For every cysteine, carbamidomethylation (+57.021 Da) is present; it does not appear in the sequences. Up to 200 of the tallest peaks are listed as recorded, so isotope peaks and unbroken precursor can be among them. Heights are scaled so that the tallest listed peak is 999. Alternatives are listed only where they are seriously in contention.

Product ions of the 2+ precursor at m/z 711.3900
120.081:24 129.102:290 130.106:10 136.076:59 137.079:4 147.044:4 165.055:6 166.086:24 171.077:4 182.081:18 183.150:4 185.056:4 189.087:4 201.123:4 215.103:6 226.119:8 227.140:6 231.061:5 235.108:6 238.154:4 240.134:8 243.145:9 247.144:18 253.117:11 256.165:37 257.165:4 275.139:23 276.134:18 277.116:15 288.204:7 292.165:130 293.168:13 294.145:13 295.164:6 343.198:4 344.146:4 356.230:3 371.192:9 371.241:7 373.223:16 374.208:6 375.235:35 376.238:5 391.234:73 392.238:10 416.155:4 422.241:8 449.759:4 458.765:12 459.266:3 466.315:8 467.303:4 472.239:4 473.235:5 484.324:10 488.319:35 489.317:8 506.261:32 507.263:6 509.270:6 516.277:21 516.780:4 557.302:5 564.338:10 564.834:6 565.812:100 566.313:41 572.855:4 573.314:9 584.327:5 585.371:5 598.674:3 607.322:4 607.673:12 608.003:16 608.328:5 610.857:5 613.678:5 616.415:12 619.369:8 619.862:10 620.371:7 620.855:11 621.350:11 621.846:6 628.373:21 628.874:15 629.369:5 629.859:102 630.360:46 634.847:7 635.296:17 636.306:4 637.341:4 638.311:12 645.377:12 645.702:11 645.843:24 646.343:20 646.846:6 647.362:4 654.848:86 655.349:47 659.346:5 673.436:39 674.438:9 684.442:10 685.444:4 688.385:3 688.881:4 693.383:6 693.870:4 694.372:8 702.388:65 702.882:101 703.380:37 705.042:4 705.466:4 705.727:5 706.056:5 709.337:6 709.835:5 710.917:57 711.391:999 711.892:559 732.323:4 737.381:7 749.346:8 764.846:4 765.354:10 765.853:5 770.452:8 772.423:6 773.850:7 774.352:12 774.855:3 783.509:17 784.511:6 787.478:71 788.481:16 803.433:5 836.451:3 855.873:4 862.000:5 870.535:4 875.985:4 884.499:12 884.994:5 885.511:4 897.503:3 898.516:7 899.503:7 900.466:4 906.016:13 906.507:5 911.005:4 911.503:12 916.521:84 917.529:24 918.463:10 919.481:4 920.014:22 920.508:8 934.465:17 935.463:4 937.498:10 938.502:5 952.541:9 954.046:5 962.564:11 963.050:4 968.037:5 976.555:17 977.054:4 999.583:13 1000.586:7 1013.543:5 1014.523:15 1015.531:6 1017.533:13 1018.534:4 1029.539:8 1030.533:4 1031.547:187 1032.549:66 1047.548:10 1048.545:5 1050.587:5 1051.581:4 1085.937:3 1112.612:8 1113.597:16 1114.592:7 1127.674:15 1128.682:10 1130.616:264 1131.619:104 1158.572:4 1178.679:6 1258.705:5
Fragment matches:
ion	m/z
precursor^2	711.391
precursor^2 iso1	711.892
y10	1130.616
y9	1031.547
b2	292.165
y10 iso1	1131.619
y11^2	629.859
precursor-NH3^2	702.882
y10^2	565.812
y8	916.521
b3	391.234
y7	787.478
y9 iso1	1032.549
precursor-H2O^2	702.388
imm Y	136.076
y11^2 iso1	630.360
y10^2 iso1	566.313
y6	673.436
precursor-NH3^2 iso1	703.380
y4	488.319
y3	375.235
b4	506.261
b11^2	645.843
y8 iso1	917.529
b2-NH3	275.139
y9^2	516.277
b11^2 iso1	646.343
b8	934.465
b3-H2O	373.223
y10-NH3	1113.597
y7 iso1	788.481
y9-NH3	1014.523
b2 iso1	293.168
y5	616.415
y8^2	458.765
y11-NH3^2	621.350
y11-H2O^2	620.855
b3 iso1	392.238
b9	1047.548
y6 iso1	674.438
y10-H2O	1112.612
b9-H2O	1029.539
b6	749.346
y7-NH3	770.452
y8-H2O	898.516
y2	288.204
y10-NH3 iso1	1114.592
b4 iso1	507.263
y9-NH3 iso1	1015.531
y11-NH3^2 iso1	621.846
b11^2 iso2	646.846
internal-VD	215.103
b3-NH3	374.208
y9-H2O	1013.543
y10-NH3^2	557.302
y3 iso1	376.238
b9 iso1	1048.545
y11	1258.705
internal-KVD	343.198
y8-H2O^2	449.759
b8 iso1	935.463
y9^2 iso1	516.780
internal-KVDE	472.239
imm Y iso1	137.079
internal-IS	201.123
b9-H2O iso1	1030.533
b6-NH3	732.323
internal-VDE	344.146
y8^2 iso1	459.266
Matches:
1) YKVDENGKISRL, 0.99
Error: -1.4 ppm
Share of listed intensity explained: 71%
Cleavages seen: 11 of 11
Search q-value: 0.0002
Source protein: Ubiquitin-ribosomal protein eS31 fusion protein (RPS27A, P62979)
Location: 106-117
Species: Homo sapiens
Residues the ladder does not order: none
Probable co-eluting peptide: KNKITVVSEKQF (2+), giving y1 166.086, b2 243.145, y2 294.145, b3 371.241, y3 422.241, b4 484.324, b5 585.371, y5 638.311, b6 684.442, y6 737.381, b7 783.509, y7 836.451, b8 870.535, y8 937.498, b9 999.583, y9 1050.587, b10 1127.674, y10 1178.679

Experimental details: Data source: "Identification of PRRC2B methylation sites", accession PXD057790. The sample derives from Homo sapiens. Sample conditions: strain: HEK 293T; extract: chymotrypsin digest. Digestion of the proteins employed chymotrypsin. Fragmentation: HCD; instrument: Q Exactive.